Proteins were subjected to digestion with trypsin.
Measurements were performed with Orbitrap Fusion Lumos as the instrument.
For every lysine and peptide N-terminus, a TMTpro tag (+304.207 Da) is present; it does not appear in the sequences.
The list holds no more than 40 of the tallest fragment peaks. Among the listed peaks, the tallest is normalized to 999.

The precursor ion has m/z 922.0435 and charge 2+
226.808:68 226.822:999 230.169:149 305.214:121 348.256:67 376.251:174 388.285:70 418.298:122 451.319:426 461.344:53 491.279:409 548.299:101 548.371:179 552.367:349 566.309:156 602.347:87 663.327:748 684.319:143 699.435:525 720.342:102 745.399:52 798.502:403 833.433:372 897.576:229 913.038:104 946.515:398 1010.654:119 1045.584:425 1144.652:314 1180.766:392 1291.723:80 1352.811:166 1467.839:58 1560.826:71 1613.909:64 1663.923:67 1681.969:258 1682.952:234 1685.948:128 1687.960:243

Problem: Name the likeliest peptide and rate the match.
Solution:
#1 ADGN(+0.98)GLLVVFTK 99%

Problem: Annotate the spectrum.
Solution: 663.33 b4; 699.44 y3; 451.32 y1; 1045.58 b8; 491.28 b2; 798.50 y4; 946.52 b7; 1180.77 y8; 833.43 b6; 552.37 y2; 1144.65 b9; 897.58 y5; 376.25 b1; 1352.81 y10; 305.21 tag ion; 1010.65 y6; 913.04 precursor-H2O++; 720.34 b5; 548.30 b3; 1291.72 b10; 348.26 a1; 1467.84 y11

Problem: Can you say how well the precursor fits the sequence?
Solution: Taking 922.0447 as the calculated m/z, the error equals -1.3 ppm.

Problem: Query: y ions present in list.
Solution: y1, y2, y3, y4, y5, y6, y8, y10 and y11.

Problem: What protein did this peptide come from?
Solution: Uncharacterized protein (Bd3499, Q6MHP1), residues 46 to 57.

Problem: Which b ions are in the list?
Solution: b1, b2, b3, b4, b5, b6, b7, b8, b9 and b10.